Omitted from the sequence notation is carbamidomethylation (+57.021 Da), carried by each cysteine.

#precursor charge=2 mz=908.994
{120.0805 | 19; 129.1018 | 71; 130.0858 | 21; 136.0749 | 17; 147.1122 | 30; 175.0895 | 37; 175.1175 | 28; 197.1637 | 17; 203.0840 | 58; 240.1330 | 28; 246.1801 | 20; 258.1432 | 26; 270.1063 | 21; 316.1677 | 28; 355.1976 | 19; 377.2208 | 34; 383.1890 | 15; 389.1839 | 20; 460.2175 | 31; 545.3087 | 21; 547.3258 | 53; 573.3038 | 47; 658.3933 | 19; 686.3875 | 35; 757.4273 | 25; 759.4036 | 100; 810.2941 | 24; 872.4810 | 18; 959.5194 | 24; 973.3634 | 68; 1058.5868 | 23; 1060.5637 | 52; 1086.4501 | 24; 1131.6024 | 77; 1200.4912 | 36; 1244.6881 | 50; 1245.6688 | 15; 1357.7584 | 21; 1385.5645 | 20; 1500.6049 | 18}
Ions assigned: y1 +K (147.1122) | y2 +V (246.1801) | y3 +M (377.2208) | y5 +GI (547.3258) | y7 +PD (759.4036) | y8 +L (872.4810) | y9 +S (959.5194) | y10 +T (1060.5637) | y11 +A (1131.6024) | y12 +L (1244.6881) | y13 +L (1357.7584) | b2 +KE (258.1432) | b3 +M (389.1839) | b4 +A (460.2175) | b5 +L (573.3038) | b6 +L (686.3875) | b7 +A (757.4273) | b10 +TSL (1058.5868) | y1-H2O (129.1018) | y1-NH3 (130.0858) | b2-H2O (240.1330) | a5 (545.3087) | a6 (658.3933) | internal MA-CO (175.0895) | internal MA (203.0840) | internal PDG (270.1063) | internal MAL (316.1677) | internal LPDG (383.1890)
Candidates, best first:
1. KEMALLATSLPDGIMVK	high
Modified residues: none; Monoisotopic mass: 1815.9838 Da; Share of listed intensity explained: 77%; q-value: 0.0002; Protein: (E3-independent) E2 ubiquitin-conjugating enzyme UBE2O (Ube2o, Q6ZPJ3); Position in protein: 957-973; Taxon: Mus musculus; Measured neutral mass: 1815.973 Da; Order not fixed by the main ion series: K1-E2, P11-D12, G13-I14

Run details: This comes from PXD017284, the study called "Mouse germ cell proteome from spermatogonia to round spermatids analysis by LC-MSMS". The analysed material came from Mus musculus. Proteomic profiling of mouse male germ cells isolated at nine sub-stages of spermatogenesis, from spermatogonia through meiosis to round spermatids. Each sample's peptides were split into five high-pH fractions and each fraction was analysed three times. Sample conditions: material: male germ cells; fraction: fraction 4. Proteins were digested with trypsin. Spectra from Q Exactive HF, fragmentation method HCD.